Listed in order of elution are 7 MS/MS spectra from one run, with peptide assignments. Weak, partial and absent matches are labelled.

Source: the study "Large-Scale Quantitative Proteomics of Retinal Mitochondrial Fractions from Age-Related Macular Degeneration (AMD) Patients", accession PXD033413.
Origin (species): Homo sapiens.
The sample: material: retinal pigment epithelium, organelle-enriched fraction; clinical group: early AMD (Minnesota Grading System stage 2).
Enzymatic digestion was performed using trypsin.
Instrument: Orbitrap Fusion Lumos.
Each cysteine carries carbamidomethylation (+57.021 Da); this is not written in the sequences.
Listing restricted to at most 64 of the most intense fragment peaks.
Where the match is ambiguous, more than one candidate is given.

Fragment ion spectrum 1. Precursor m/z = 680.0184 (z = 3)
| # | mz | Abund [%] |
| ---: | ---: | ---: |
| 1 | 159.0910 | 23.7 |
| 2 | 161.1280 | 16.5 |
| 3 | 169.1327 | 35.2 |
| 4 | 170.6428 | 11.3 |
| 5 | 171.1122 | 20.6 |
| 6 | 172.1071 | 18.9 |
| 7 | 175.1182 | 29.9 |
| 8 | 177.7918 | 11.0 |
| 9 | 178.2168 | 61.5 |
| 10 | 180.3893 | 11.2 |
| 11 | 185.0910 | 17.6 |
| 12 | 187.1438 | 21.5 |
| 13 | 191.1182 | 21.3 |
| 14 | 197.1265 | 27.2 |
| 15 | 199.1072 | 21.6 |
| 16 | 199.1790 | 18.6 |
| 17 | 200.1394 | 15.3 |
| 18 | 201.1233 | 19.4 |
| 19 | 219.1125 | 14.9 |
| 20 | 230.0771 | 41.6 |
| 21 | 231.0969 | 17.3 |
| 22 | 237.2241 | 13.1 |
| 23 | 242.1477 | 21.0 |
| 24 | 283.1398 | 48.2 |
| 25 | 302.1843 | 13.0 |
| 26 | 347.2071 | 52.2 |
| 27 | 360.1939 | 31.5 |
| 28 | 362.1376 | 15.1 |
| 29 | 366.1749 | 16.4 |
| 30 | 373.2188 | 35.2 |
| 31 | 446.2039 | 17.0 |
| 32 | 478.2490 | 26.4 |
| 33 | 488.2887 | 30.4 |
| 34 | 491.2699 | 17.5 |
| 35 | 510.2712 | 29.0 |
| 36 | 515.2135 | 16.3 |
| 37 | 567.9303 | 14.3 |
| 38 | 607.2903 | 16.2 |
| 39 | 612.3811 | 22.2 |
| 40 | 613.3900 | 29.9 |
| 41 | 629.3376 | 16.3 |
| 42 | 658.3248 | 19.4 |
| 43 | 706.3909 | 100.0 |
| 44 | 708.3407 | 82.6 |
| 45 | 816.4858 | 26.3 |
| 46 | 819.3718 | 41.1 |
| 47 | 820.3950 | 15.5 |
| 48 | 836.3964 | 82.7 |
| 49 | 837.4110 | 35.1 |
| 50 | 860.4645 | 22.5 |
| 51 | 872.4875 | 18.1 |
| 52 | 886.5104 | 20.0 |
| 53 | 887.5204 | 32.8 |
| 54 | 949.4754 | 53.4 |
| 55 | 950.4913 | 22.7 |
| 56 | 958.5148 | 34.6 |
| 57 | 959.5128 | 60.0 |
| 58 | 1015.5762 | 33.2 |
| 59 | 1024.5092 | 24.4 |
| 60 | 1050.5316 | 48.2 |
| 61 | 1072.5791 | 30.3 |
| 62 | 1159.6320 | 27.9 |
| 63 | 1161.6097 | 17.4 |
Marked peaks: none made
Possible identities: unknown

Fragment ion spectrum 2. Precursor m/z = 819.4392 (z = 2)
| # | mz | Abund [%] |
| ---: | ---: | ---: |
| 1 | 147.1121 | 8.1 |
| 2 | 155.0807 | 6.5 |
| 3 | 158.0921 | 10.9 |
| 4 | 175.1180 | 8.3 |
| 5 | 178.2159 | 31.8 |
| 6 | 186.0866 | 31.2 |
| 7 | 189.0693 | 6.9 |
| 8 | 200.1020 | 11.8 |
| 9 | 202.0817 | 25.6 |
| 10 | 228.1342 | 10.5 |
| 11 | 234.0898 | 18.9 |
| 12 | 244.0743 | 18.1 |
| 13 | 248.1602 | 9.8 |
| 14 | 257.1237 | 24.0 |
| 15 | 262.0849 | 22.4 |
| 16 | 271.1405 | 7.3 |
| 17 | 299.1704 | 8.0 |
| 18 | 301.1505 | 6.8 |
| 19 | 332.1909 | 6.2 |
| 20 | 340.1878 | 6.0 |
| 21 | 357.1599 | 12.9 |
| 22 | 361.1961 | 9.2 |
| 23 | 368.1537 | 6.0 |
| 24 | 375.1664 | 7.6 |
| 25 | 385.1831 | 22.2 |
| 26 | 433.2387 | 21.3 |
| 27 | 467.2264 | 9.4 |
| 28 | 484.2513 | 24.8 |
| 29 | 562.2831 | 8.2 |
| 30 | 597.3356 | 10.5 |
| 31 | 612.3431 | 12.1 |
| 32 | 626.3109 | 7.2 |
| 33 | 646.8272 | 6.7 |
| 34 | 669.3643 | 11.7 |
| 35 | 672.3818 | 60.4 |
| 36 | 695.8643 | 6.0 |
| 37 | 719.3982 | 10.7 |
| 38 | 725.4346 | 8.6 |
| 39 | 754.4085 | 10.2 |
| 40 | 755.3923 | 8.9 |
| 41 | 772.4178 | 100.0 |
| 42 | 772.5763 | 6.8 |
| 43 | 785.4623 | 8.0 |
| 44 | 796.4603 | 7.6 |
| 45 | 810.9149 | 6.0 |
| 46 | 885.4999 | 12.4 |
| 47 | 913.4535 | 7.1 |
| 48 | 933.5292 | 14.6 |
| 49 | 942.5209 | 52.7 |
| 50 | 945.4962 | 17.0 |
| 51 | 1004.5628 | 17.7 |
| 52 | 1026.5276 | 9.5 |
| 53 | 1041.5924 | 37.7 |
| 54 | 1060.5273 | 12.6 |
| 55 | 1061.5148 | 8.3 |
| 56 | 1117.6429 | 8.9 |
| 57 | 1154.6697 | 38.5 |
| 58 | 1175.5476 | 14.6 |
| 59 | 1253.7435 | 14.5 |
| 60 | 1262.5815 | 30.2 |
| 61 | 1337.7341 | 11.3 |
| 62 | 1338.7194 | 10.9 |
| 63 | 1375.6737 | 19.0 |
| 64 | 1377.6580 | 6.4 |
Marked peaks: y1 (147.1121) | y2 (248.1602) | y5 (612.3431) | y6 (725.4346) | y7 (796.4603) | y8 (933.5292) | y9 (1004.5628) | y10 (1117.6429) | y12 (1337.7341) | y12 2+ (669.3643) | b2 (202.0817) | b3 (301.1505) | b9 (913.4535) | b10 (1026.5276) | b13 2+ (695.8643) | parent-NH3 2+ (810.9149)
Possible identities:
1) SNVGYLAHAIHQVTK (99%)
Organism: Homo sapiens

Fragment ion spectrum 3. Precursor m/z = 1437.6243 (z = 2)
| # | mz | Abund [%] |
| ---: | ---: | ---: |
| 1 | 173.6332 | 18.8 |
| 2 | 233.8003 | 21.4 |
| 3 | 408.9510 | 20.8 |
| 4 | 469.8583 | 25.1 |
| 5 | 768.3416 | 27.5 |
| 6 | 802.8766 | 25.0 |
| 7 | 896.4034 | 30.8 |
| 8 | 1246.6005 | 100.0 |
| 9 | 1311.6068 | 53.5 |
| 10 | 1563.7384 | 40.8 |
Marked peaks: y6 (768.3416) | y8 (896.4034) | y12 (1246.6005)
Possible identities:
1) GLVYMSICGENENCPPGVGACFGQTR isolated at M+1 (60%)
2) other (40%)

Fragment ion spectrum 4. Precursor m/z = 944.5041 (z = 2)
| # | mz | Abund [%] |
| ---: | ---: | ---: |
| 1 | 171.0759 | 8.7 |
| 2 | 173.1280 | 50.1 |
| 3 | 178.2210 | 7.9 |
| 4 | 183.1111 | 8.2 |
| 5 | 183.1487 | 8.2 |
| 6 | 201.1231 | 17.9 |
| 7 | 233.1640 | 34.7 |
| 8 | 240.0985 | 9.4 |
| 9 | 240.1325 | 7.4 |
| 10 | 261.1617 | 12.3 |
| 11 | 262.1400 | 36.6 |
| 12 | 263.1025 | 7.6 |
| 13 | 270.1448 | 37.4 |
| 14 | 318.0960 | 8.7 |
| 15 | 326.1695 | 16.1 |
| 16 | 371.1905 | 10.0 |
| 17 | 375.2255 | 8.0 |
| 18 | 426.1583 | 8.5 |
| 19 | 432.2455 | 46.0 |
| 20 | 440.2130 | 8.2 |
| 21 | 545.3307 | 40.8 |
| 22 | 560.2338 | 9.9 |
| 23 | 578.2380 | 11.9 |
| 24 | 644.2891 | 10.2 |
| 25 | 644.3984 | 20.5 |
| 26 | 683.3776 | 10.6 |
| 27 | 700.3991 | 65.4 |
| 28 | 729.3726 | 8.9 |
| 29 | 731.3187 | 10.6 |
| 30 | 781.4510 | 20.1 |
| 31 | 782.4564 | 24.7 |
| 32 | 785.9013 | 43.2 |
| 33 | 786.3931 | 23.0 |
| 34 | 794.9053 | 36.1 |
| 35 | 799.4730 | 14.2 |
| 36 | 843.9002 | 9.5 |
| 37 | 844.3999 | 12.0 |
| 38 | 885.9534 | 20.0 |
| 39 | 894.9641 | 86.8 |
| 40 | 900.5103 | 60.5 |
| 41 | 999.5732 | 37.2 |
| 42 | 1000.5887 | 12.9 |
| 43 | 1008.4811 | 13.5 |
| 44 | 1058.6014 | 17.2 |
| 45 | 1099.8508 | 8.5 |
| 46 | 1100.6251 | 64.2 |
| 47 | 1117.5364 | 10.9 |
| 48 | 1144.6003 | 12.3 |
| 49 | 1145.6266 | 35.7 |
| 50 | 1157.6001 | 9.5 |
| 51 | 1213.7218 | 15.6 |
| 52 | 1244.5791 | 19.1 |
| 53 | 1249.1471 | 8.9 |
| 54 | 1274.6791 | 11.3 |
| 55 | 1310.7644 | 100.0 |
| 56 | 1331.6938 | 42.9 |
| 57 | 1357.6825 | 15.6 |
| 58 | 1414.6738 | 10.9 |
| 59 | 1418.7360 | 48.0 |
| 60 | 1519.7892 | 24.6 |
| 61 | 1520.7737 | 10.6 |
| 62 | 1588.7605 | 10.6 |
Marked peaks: y6 (700.3991) | y7 (799.4730) | y8 (900.5103) | y9 (999.5732) | y10 (1100.6251) | y11 (1213.7218) | y12 (1310.7644) | b2 (261.1617) | b5 (578.2380) | y6-NH3 (683.3776) | y7-H2O (781.4510) | b5-H2O (560.2338) | a2 (233.1640) | internal-DPI (326.1695)
Possible identities:
1) LFDSDPITVTVPVE(me)VSR (65%)
2) LFDSDPITVTVPVEVSR(me) (20%)
3) other (15%)
Too few site-determining ions to place the modification firmly.
Organism: Homo sapiens

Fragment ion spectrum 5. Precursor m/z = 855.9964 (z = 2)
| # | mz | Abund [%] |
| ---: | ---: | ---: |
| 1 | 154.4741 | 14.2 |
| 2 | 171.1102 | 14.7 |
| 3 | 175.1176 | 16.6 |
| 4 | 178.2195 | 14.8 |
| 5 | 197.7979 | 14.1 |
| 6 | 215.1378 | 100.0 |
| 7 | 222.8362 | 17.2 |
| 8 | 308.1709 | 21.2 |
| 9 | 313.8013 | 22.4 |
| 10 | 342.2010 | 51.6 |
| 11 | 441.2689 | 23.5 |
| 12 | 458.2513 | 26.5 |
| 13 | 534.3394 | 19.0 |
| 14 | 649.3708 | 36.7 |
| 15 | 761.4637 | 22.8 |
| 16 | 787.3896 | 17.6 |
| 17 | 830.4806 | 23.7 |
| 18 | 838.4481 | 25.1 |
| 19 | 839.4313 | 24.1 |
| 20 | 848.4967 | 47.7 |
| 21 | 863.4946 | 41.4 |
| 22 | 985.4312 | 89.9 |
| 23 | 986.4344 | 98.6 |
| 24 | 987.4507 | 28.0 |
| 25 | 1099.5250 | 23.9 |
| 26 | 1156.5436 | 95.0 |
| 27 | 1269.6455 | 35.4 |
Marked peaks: y2 (215.1378) | y8 (863.4946) | b2 (171.1102) | b3 (308.1709) | b5 (534.3394) | b7 (761.4637) | b8 (848.4967) | b8-H2O (830.4806)
Possible identities:
1) VAHILNISPPLNLNPV (90%)
Organism: Homo sapiens

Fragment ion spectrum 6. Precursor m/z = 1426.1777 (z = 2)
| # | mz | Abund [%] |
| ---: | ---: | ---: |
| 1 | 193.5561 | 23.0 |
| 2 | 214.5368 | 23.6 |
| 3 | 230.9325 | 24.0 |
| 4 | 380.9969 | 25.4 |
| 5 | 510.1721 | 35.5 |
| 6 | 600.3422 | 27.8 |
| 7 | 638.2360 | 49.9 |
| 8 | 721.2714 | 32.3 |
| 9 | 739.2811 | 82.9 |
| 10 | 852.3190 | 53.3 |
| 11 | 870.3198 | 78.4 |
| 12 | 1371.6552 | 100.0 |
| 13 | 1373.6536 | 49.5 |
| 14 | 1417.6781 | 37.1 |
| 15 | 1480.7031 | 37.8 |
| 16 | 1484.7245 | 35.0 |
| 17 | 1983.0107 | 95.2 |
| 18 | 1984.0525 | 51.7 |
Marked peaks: y6 (600.3422) | y13 (1371.6552) | y14 (1484.7245) | b4 (510.1721) | b5 (638.2360) | b6 (739.2811) | b7 (870.3198) | b13 (1480.7031) | b6-H2O (721.2714) | b7-H2O (852.3190) | parent-NH3 2+ (1417.6781)
Possible identities:
1) CQ(-nh3)THQTMPVTSILPMDVSQNPLASGR (35%)
2) other (65%)

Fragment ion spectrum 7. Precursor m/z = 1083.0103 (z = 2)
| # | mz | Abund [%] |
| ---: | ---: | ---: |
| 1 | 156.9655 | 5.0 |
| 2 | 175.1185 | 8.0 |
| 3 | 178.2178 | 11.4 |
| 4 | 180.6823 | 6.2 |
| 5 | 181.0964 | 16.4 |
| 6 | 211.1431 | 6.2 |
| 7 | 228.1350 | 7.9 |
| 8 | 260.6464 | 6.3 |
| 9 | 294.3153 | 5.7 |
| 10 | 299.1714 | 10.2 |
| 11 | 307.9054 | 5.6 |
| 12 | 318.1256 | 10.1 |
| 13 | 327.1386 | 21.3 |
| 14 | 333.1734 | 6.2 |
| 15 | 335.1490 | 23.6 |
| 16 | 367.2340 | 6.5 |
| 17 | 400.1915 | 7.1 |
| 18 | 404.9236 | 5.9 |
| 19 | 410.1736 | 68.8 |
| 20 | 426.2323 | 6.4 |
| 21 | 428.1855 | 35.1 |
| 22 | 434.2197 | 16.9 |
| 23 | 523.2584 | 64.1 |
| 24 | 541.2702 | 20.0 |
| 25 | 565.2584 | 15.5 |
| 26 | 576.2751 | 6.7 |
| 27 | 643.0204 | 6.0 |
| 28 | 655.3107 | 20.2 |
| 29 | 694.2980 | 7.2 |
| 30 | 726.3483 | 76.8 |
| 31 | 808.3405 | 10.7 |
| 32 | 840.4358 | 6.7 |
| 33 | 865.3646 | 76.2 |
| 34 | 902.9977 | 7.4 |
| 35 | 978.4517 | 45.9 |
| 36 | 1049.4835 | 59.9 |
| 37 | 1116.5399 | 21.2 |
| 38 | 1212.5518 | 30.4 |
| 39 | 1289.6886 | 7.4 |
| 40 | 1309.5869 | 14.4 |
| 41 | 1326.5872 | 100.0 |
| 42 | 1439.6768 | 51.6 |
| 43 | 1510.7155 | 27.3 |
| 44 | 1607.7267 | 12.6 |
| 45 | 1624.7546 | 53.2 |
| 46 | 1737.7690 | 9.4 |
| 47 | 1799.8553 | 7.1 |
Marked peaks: none made
Possible identities: no confident match